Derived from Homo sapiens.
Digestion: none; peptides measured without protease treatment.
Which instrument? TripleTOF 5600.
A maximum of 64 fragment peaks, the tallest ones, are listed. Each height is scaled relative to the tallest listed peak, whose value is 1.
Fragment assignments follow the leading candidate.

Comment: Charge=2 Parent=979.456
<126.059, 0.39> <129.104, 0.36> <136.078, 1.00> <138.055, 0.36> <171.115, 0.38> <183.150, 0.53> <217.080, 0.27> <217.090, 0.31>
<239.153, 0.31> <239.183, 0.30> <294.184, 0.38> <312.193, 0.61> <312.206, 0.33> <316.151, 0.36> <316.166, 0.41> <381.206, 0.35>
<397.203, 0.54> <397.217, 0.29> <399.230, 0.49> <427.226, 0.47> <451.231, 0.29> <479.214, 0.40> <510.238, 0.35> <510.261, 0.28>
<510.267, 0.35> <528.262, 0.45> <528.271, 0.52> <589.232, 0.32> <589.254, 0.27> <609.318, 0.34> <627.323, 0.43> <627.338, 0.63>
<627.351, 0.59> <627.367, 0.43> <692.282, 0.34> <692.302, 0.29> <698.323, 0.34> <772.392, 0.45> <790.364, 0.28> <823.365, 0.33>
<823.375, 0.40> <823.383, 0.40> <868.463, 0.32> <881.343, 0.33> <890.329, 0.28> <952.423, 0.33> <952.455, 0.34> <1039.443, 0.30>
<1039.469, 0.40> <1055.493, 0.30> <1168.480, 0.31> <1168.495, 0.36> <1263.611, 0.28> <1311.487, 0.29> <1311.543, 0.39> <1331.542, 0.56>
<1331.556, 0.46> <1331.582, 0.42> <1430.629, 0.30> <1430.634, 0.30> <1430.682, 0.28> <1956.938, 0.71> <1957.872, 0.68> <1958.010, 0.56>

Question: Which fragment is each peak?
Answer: {"y7": 823.383, "y8 +E": 952.423, "y9 +S": 1039.469, "y10 +E": 1168.495, "y11 +Y": 1331.556, "y12 +V": 1430.634, "b3 +TPI": 312.193, "b4 +S": 399.230, "b5 +E": 528.262, "b6 +V": 627.338, "b11": 1263.611, "b3-H2O": 294.184, "b4-H2O": 381.206, "b5-H2O": 510.261, "b6-H2O": 609.318, "b7-H2O": 772.392, "a2": 171.115, "int. SEV": 316.151, "int. SEVY": 479.214, "Imm-Y": 136.078}

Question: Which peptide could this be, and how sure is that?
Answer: TPISEVYESEKDEDGFL
Assignment confidence: very strong

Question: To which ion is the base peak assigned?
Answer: m/z 136.078 is Imm-Y: the immonium ion of tyrosine.

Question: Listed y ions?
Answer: y7, y8, y9, y10, y11 and y12.

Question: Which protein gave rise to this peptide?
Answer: Microtubule-associated protein 1 light chain 3 beta 2 (MAP1LC3B2, A6NCE7), residues 93 to 109; the same sequence is also encoded elsewhere (other genes: 1).

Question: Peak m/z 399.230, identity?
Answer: The peak at m/z 399.230 is the ion b4, which here means the first 4 residues (TPIS), charge 1+.